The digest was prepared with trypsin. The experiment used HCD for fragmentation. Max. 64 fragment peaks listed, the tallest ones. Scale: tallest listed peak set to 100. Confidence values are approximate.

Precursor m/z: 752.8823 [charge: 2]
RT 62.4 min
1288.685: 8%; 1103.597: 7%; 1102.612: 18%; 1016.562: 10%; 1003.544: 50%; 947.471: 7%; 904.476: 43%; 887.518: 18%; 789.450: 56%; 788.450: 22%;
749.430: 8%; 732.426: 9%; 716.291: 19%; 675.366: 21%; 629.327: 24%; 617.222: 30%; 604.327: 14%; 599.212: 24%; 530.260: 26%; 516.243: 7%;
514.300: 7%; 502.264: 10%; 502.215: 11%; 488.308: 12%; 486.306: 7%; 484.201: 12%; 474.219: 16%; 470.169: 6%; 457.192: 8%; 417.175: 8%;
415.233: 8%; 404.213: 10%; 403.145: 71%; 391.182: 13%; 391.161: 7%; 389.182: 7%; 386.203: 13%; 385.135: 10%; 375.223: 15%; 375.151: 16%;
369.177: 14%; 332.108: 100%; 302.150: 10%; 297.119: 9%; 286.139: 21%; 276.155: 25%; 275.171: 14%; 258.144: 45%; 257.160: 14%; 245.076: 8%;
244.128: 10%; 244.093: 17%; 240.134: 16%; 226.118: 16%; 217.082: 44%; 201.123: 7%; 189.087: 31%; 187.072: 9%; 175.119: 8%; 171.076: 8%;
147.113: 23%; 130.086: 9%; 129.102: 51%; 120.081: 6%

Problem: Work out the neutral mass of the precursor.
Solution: 1503.750 Da. Working: subtract the proton mass 1.00728 from the m/z, then multiply by 2.

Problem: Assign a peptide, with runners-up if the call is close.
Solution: SEN[Deamidated]AVVDGPFLVEK, 99%

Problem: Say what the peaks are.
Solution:
mz,ion
147.113,y(1)
276.155,y(2)
375.223,y(3)
488.308,y(4)
732.426,y(6)
789.450,y(7)
904.476,y(8)
1003.544,y(9)
1102.612,y(10)
1288.685,y(12)
217.082,b(2)
332.108,b(3)
403.145,b(4)
502.215,b(5)
129.102,y(1)-H2O
130.086,y(1)-NH3
258.144,y(2)-H2O
385.135,b(4)-H2O
484.201,b(5)-H2O
189.087,a(2)
375.151,a(4)
474.219,a(5)
187.072,N[Deamidated]A internal
245.076,EN[Deamidated] internal
286.139,N[Deamidated]AV internal
302.150,GPF internal
369.177,VDGP internal
415.233,GPFL internal
417.175,DGPF internal
120.081,immonium F

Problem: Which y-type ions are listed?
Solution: y1, y2, y3, y4, y6, y7, y8, y9, y10 and y12.

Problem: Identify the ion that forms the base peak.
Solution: The signal at m/z 332.108 corresponds to b(3), namely the first 3 residues (SEN), charge 1+.

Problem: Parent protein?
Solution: NHL repeat-containing protein 2 (NHLRC2, Q8NBF2), residues 574 to 587.